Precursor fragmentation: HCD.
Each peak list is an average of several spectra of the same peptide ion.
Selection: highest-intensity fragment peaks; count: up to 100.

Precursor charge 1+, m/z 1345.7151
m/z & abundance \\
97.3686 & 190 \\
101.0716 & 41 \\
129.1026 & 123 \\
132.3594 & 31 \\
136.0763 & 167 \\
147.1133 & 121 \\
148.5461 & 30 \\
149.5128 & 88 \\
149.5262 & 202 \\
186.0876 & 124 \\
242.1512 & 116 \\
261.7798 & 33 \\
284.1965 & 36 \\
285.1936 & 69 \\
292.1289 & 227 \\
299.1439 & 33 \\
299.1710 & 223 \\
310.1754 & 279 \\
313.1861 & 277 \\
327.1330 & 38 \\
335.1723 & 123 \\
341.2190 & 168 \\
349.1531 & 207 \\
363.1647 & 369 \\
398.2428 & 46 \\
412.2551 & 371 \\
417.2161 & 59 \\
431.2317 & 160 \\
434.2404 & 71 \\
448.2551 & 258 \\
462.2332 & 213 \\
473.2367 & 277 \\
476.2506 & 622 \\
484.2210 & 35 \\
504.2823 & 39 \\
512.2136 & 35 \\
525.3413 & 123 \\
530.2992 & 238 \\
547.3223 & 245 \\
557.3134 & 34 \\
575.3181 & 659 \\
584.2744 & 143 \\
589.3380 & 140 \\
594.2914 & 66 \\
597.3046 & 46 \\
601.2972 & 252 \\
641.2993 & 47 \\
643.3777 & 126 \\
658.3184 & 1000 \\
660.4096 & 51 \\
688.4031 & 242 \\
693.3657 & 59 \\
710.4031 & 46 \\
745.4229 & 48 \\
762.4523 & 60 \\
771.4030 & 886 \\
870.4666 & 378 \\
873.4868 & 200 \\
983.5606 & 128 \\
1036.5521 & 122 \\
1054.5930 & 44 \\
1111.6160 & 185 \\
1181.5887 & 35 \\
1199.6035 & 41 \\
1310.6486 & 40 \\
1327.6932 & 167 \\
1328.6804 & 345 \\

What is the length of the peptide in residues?
12 residues.

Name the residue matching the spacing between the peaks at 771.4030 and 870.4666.
The gap equals 99.0636 and corresponds to valine (V), which has a residue mass of 99.0684.

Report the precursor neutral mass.
1344.708 Da, obtained as 1 × (m/z − 1.00728).

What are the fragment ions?
101.0716 immonium Q | 129.1026 y_1-H2O | 136.0763 immonium Y | 147.1133 y_1 | 186.0876 int. GQ | 242.1512 int. GAL | 284.1965 int. ALV | 292.1289 b_3 | 299.1439 int. YY-CO | 299.1710 int. LGQ | 310.1754 y_2 | 313.1861 int. AGAL | 327.1330 int. YY | 335.1723 a_4 | 341.2190 int. GALV | 349.1531 int. GQY | 363.1647 b_4 | 398.2428 int. VLGQ | 448.2551 a_5 | 462.2332 int. LGQY | 473.2367 y_3 | 476.2506 b_5 | 512.2136 int. GQYY | 547.3223 a_6 | 557.3134 b_6-H2O | 575.3181 b_6 | 601.2972 y_4 | 658.3184 y_5 | 660.4096 a_7 | 688.4031 b_7 | 745.4229 b_8 | 771.4030 y_6 | 870.4666 y_7 | 873.4868 b_9 | 983.5606 y_8 | 1036.5521 b_10 | 1054.5930 y_9 | 1111.6160 y_10 | 1181.5887 b_11-H2O | 1199.6035 b_11 | 1327.6932 precursor-H2O | 1328.6804 precursor-NH3

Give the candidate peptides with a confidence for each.
YAGALVLGQYYK (99%)

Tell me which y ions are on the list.
y1, y2, y3, y4, y5, y6, y7, y8, y9 and y10.

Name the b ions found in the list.
b3, b4, b5, b6, b7, b8, b9, b10 and b11.

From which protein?
Intermembrane phospholipid transport system binding protein MlaC (mlaC, P0ADV7), residues 72 to 83.